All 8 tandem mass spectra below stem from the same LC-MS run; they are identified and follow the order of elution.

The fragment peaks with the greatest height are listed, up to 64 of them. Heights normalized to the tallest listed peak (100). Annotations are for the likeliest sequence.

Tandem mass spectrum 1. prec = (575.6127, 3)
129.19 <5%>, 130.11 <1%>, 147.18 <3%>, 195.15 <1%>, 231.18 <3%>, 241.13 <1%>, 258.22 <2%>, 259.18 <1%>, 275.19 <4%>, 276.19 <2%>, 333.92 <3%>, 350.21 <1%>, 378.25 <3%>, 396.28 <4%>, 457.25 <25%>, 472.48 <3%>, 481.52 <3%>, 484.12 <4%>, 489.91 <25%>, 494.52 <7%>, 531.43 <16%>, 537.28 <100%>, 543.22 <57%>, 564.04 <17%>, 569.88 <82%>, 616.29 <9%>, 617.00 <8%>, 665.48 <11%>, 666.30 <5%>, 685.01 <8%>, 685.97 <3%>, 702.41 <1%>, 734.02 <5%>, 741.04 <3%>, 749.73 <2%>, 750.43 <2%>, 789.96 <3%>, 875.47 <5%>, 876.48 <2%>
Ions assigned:
m/z 147.18: y1
m/z 231.18: a2
m/z 258.22: y2-NH3
m/z 275.19: y2
m/z 378.25: b3-H2O
m/z 396.28: b3
m/z 489.91: y13³⁺
m/z 494.52: y9²⁺
m/z 569.88: precursor-H2O³⁺
m/z 616.29: y5-NH3
m/z 665.48: y12²⁺
m/z 734.02: y13²⁺
Hits:
* EEHNDILAVADWGQK | 90%
Elemental formula: C75H113N21O26 | Theoretical neutral mass: 1723.8166 Da | Precursor error: -0.2 ppm | Source protein: Intraflagellar transport protein 122 homolog (Ift122, Q6NWV3) | Taxon: Mus musculus | Measured neutral mass: 1723.816 Da | Order not fixed by the main ion series: N4-I6, L7-G13

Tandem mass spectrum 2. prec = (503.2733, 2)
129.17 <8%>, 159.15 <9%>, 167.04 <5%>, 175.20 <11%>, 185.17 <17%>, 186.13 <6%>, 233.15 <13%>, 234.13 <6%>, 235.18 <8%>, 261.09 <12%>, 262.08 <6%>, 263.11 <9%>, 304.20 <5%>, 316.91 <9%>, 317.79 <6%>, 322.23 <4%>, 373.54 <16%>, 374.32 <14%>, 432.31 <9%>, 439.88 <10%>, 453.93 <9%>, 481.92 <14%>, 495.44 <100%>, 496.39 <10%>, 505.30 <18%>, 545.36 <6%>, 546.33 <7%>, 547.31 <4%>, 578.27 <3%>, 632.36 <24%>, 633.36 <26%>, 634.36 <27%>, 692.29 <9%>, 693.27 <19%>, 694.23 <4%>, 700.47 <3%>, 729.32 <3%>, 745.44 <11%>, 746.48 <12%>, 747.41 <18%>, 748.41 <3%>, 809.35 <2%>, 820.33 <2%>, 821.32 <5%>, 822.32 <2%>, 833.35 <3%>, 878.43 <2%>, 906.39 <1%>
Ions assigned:
m/z 175.20: y1
m/z 233.15: a2
m/z 261.09: b2
m/z 304.20: y2
m/z 316.91: y5²⁺
m/z 373.54: y6²⁺
m/z 432.31: y3
m/z 545.36: y4
m/z 546.33: a5
m/z 632.36: y5
m/z 745.44: y6
Hits:
* EMISLKER | 95%
Elemental formula: C42H76N12O14S | Theoretical neutral mass: 1004.5325 Da | Precursor error: -0.4 ppm | Source protein: Catenin delta-2 (Ctnnd2, O35927) | Taxon: Mus musculus | Measured neutral mass: 1004.532 Da | Order not fixed by the main ion series: E1-M2

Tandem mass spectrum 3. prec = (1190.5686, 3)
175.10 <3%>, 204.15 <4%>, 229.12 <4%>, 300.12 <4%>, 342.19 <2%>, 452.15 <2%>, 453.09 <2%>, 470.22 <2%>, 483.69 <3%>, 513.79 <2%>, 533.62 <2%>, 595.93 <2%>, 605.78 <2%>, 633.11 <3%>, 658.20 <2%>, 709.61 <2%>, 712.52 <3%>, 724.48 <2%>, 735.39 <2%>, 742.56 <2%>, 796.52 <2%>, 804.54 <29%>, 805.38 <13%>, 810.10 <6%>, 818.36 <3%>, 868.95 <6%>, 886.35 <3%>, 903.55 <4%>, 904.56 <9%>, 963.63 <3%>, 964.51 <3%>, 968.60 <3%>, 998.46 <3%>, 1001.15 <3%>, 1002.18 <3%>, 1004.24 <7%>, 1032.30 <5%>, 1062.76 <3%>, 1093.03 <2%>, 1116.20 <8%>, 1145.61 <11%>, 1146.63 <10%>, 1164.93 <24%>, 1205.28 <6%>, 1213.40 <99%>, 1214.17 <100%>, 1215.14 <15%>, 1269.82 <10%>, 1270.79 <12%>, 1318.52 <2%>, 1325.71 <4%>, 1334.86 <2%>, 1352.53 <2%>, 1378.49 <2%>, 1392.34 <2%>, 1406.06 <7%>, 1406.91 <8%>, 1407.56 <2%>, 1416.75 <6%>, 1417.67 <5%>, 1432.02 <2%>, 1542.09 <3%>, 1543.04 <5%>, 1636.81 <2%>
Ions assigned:
m/z 175.10: y1
m/z 229.12: b2
m/z 300.12: b3
m/z 453.09: y3
m/z 712.52: y14²⁺
m/z 724.48: y5
m/z 804.54: y16²⁺
m/z 886.35: b10-H2O
m/z 1032.30: b11
m/z 1116.20: y22²⁺
m/z 1145.61: b12
m/z 1146.63: b12 13C
m/z 1164.93: y23²⁺
m/z 1213.40: y24²⁺
m/z 1269.82: y25²⁺
Hits:
* DLASTGSQGSQLPPPQAQAQPSGTGGSVSGPDRYDR | 90%
Elemental formula: C147H233N47O57 | Theoretical neutral mass: 3568.6778 Da | Precursor error: +1.7 ppm | Source protein: Interferon regulatory factor 2-binding protein 1 (Irf2bp1, Q8R3Y8) | Taxon: Mus musculus | Measured neutral mass: 3568.684 Da | Order not fixed by the main ion series: D1-L2, S4-Q11, P15-Q20, P21-S22, G23-P31, D32-R33, Y34-D35

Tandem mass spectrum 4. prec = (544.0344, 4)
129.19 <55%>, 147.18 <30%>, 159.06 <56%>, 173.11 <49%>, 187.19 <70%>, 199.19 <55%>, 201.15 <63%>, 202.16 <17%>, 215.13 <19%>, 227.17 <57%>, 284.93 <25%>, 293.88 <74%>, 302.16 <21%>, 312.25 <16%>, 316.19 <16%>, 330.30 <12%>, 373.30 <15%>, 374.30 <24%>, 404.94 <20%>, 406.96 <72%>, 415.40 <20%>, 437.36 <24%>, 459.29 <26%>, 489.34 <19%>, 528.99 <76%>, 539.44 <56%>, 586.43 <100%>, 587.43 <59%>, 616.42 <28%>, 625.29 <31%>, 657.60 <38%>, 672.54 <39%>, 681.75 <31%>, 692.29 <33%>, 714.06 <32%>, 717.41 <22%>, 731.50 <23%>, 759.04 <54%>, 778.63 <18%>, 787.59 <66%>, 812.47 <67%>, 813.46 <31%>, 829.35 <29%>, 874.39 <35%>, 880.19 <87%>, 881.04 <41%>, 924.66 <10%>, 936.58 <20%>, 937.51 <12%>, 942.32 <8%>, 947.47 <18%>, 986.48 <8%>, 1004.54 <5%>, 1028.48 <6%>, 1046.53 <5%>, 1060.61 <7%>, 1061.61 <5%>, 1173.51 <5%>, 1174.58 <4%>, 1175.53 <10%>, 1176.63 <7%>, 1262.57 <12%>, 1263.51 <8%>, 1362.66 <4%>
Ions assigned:
m/z 129.19: y1-H2O
m/z 147.18: y1
m/z 159.06: a2
m/z 187.19: b2
m/z 293.88: y5²⁺
m/z 302.16: b3
m/z 374.30: y3
m/z 406.96: y7²⁺
m/z 415.40: b4
m/z 489.34: y4
m/z 586.43: y5
m/z 657.60: y11²⁺
m/z 672.54: b12-H2O²⁺
m/z 681.75: b12²⁺
m/z 692.29: y18³⁺
m/z 714.06: y12²⁺
m/z 778.63: y13-H2O²⁺
m/z 787.59: y13²⁺
m/z 812.47: y7
m/z 813.46: y7 13C
m/z 880.19: y15²⁺
m/z 924.66: y8-NH3
m/z 936.58: y16²⁺
Hits:
* VSDLGQFIRESEPEPDVKK | 99%
Elemental formula: C95H153N25O33 | Theoretical neutral mass: 2172.1063 Da | Precursor error: +1.0 ppm | Source protein: A-kinase anchor protein 10, mitochondrial (Akap10, O88845) | Taxon: Mus musculus | Measured neutral mass: 2172.108 Da | Order not fixed by the main ion series: G5-Q6, R9-E12, P13-E14, V17-K18

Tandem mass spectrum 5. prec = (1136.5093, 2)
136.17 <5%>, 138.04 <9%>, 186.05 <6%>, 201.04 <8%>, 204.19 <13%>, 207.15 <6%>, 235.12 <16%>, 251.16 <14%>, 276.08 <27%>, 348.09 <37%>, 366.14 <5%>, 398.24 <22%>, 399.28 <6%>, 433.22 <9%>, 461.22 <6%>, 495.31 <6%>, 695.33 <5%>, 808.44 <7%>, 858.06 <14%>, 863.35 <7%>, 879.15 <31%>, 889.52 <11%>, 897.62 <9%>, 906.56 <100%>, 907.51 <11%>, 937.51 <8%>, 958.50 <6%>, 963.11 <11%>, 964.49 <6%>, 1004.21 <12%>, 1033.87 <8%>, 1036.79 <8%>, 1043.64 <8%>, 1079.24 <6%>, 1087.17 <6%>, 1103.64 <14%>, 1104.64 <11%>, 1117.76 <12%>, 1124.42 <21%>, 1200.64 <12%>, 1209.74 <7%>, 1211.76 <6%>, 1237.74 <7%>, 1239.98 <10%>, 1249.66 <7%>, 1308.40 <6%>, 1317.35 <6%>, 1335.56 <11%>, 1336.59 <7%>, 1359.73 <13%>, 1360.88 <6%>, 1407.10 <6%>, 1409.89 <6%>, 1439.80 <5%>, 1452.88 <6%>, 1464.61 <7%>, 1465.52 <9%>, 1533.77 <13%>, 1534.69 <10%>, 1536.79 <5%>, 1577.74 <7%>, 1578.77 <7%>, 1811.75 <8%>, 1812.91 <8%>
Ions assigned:
m/z 136.17: imm Y
m/z 201.04: b2
m/z 276.08: y2
m/z 348.09: b3
m/z 433.22: a4
m/z 461.22: b4
m/z 695.33: b6
m/z 808.44: b7
m/z 858.06: y14²⁺
m/z 889.52: y7
m/z 897.62: y15-H2O²⁺
m/z 906.56: y15²⁺
m/z 937.51: b8
m/z 963.11: y16²⁺
m/z 1004.21: y8
m/z 1317.35: y11-H2O
m/z 1335.56: y11
m/z 1336.59: y11 13C
m/z 1464.61: y12
m/z 1577.74: y13
m/z 1578.77: y13 13C
m/z 1811.75: y15
m/z 1812.91: y15 13C
Hits:
* AEFIPHLESEDDTSYFDTR | 99%
Elemental formula: C100H142N24O37 | Theoretical neutral mass: 2270.9968 Da | Precursor error: +3.2 ppm | Source protein: Microtubule-associated serine/threonine-protein kinase 1 (Mast1, Q9R1L5) | Taxon: Mus musculus | Measured neutral mass: 2271.004 Da | Order not fixed by the main ion series: A1-E2, S9-D11, T13-D17, T18-R19

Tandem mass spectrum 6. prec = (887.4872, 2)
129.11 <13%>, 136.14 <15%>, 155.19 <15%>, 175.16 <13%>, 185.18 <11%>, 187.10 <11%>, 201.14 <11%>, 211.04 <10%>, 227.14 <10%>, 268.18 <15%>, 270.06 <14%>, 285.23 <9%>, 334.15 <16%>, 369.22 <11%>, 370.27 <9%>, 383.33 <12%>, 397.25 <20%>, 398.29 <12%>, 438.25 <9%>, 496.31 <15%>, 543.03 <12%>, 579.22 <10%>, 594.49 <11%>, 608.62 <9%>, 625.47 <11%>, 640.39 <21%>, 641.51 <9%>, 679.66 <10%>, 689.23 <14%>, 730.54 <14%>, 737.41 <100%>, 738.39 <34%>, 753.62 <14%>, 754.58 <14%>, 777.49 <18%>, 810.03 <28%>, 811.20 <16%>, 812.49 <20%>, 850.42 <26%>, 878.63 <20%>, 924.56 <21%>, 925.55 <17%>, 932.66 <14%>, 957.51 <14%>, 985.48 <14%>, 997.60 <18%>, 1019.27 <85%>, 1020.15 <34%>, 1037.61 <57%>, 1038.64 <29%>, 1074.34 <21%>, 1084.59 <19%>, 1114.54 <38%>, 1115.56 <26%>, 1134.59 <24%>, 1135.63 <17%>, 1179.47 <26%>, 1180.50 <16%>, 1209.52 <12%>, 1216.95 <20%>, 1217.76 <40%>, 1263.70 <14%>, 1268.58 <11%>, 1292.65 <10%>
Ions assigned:
m/z 175.16: y1
m/z 285.23: b4
m/z 398.29: b5
m/z 640.39: y6 or b7
m/z 737.41: y7
m/z 738.39: y7 13C
m/z 777.49: b8
m/z 850.42: y8
m/z 878.63: precursor-H2O²⁺
m/z 924.56: b9
m/z 997.60: y9
m/z 1037.61: b10
m/z 1038.64: b10 13C
m/z 1134.59: y10
m/z 1135.63: y10 13C
m/z 1263.70: y11
Hits:
* GGLGLLEHFLPPPPSSR | 99%
Elemental formula: C82H128N22O22 | Theoretical neutral mass: 1772.9574 Da | Precursor error: +1.4 ppm | Source protein: Potassium/sodium hyperpolarization-activated cyclic nucleotide-gated channel 4 (Hcn4, O70507) | Taxon: Mus musculus | Measured neutral mass: 1772.960 Da | Order not fixed by the main ion series: G1-G4, P11-S16

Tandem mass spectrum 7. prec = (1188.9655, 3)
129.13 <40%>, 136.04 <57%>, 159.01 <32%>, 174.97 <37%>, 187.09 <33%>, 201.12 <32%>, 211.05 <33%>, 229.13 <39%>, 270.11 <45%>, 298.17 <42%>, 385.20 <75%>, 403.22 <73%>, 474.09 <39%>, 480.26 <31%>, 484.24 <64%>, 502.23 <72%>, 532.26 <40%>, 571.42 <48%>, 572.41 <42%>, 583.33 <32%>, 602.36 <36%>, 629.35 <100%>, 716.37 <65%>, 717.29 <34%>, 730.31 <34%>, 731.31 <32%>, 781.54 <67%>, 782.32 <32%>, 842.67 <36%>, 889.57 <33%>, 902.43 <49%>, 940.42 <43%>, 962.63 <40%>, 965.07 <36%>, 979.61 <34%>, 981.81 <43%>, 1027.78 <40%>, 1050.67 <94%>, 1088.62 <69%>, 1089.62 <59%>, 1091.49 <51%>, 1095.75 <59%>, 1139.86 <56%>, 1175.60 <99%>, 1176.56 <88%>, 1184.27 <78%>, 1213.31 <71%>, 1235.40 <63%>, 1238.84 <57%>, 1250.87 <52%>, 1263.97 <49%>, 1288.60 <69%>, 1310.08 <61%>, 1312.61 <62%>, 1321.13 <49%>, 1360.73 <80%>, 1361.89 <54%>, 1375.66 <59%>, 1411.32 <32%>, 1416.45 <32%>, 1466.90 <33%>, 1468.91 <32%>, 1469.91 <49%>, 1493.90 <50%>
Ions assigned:
m/z 129.13: a1 or y1-H2O
m/z 136.04: imm Y
m/z 159.01: imm W
m/z 270.11: b2
m/z 532.26: y4
m/z 571.42: b5
m/z 629.35: y5
m/z 716.37: y6
m/z 717.29: y6 13C
m/z 781.54: b7
m/z 842.67: b16²⁺
m/z 902.43: y7
m/z 979.61: b9
m/z 981.81: b18²⁺
m/z 1050.67: b10
m/z 1088.62: y9
m/z 1089.62: y9 13C
m/z 1095.75: b20²⁺
m/z 1175.60: y10
m/z 1176.56: y10 13C
m/z 1288.60: y11
m/z 1360.73: b13
m/z 1361.89: b13 13C
m/z 1375.66: y12
m/z 1468.91: b27²⁺
Hits:
* RITTVPLPTAPNVPIIDYEVSISGEWSPWQAK | 99%
Elemental formula: C165H254N40O48 | Theoretical neutral mass: 3563.8664 Da | Precursor error: +2.3 ppm | Source protein: Cytoplasmic dynein 1 heavy chain 1 (Dync1h1, Q9JHU4) | Taxon: Mus musculus | Measured neutral mass: 3563.875 Da | Order not fixed by the main ion series: R1-I2, T3-V5, P6-L7, P8-T9, P11-V13, P14-I16, D17-Y18, E19-V20, G24-E25, W29-K32

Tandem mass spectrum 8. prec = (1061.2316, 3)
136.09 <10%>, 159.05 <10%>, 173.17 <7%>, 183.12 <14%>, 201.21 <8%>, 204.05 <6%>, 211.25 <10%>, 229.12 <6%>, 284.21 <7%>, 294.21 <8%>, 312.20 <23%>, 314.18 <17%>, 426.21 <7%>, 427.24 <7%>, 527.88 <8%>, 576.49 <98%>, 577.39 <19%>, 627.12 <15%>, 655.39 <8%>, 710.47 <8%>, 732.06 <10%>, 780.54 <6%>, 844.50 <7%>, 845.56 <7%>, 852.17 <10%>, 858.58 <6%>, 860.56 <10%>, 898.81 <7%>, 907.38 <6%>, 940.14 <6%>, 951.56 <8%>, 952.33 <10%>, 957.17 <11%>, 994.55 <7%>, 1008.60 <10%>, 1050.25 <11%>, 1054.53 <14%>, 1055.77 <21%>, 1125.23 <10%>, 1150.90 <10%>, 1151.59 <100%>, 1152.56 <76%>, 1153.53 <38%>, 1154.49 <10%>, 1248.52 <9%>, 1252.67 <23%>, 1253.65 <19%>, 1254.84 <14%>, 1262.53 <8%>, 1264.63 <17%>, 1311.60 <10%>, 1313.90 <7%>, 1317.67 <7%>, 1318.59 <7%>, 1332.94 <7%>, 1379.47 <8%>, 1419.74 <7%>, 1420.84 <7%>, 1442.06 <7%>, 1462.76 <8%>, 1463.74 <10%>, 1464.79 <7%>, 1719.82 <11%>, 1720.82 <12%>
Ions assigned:
m/z 136.09: imm Y
m/z 159.05: imm W
m/z 173.17: a2
m/z 183.12: b2-H2O
m/z 201.21: b2
m/z 314.18: b3
m/z 427.24: b4
m/z 527.88: y8²⁺
m/z 576.49: y9²⁺
m/z 627.12: y10²⁺
m/z 655.39: b6
m/z 710.47: b13²⁺
m/z 732.06: y12²⁺
m/z 844.50: y6
m/z 860.56: b15²⁺
m/z 994.55: y25³⁺
m/z 1054.53: y8
m/z 1151.59: y9
m/z 1152.56: y9 13C
m/z 1252.67: y10
m/z 1253.65: y10 13C
m/z 1264.63: y21²⁺
m/z 1313.90: y22²⁺
m/z 1419.74: b13
m/z 1420.84: b13 13C
m/z 1462.76: y12
m/z 1719.82: b15
m/z 1720.82: b15 13C
Hits:
* SLLLEVIELHANSWNPLTPPITQYYNR | 99%
Elemental formula: C147H225N37O42 | Theoretical neutral mass: 3180.6608 Da | Precursor error: +3.8 ppm | Source protein: CBP80/20-dependent translation initiation factor (Ctif, Q6PEE2) | Taxon: Mus musculus | Measured neutral mass: 3180.673 Da | Order not fixed by the main ion series: S1-L2, I7-S13, W14-N15, P16-L17, P20-I21, T22-R27

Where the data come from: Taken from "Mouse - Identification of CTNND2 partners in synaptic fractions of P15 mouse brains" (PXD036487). The sample analysed here came from Mus musculus. Sample conditions: strain: Swiss; material: brain synaptic membrane fraction; time: postnatal day 15. Digest: trypsin. Acquisition: HCD on Orbitrap Fusion. Low-resolution MS/MS; allow 0.5 m/z on fragment masses.